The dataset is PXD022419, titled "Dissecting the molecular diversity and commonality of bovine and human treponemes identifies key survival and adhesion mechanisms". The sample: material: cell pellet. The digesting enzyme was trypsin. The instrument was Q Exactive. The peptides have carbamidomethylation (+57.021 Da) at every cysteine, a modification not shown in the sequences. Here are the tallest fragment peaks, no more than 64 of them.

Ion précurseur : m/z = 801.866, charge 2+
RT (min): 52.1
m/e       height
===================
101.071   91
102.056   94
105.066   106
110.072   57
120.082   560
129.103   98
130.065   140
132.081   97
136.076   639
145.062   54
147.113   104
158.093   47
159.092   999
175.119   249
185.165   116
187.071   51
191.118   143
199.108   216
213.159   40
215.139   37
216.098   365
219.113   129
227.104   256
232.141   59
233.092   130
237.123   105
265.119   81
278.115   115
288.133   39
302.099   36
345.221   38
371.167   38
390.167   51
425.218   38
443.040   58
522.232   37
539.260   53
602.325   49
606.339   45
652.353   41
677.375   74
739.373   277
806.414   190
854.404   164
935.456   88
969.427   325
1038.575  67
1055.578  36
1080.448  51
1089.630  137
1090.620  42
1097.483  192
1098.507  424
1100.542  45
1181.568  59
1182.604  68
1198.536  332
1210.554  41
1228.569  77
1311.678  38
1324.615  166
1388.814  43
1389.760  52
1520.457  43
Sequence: FAWTQDDSINSYR
Confidence: 99%
Mods: none
Chemical formula: C71H99N19O24
Monoisotopic mass: 1601.7110 Da
Share of listed intensity explained: 50%
Bond coverage: 10 of 12
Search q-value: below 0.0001
Precursor neutral mass: 1601.717 Da
Peak annotations: 101.071: Q immonium; 120.082: F immonium; 136.076: Y immonium; 158.093: y1-17; 159.092: W immonium; 175.119: y1; 191.118: a2; 219.113: b2; 288.133: int(WT); 425.218: y3; 522.232: y4-17; 539.260: y4; 652.353: y5; 739.373: y6; 854.404: y7; 969.427: y8; 1080.448: y9-17; 1097.483: y9; 1198.536: y10
Looks chimeric with: YNPEYEEANFLGR (2+, m/z 801.37): 232.141: y2; 278.115: b2; 606.339: y5; 677.375: y6; 806.414: y7; 935.456: y8; 1324.615: y11